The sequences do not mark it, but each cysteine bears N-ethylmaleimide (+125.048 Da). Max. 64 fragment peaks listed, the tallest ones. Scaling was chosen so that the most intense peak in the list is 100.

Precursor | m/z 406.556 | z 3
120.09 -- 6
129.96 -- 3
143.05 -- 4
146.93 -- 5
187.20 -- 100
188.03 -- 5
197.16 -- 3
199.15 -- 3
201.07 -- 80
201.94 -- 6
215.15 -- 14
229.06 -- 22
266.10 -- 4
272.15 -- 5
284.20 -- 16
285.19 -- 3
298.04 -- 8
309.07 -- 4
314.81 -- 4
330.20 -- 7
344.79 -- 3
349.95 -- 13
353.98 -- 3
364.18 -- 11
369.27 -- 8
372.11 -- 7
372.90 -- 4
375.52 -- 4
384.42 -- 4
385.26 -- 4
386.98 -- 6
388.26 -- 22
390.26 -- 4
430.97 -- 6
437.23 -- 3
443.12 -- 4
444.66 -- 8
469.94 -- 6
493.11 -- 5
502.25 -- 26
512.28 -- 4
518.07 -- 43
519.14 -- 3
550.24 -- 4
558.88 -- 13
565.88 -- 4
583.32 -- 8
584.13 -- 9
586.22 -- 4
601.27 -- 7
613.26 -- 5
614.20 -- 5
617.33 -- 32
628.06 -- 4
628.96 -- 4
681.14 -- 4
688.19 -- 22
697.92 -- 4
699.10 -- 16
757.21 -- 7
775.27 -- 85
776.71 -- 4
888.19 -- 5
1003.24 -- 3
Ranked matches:
  TLDISAVSFHK, probability 0.99
Modifications: none
Formula: C55H88N14O17
Calculated mass: 1216.6452 Da
Explained intensity: 56%
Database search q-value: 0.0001
Precursor neutral mass: 1216.646 Da
Order not shown by the fragments: S8-F9
Fragment assignments: a2 187.20; y7 775.27; y4 518.07; y5 617.33; y9(2+) 502.25; y7(2+) 388.26; y6 688.19; y2 284.20; b2 215.15; y10(2+) 558.88; y8(2+) 444.66; b6 601.27; b3 330.20; imm F 120.09; y1 146.93; b4 443.12; y4+i 519.14; y6(2+) 344.79; b2-H2O 197.16

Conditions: Proteins were subjected to digestion with trypsin. How were the spectra acquired? On Orbitrap Fusion Lumos, using HCD. Expect fragment mass errors of up to 0.5 m/z.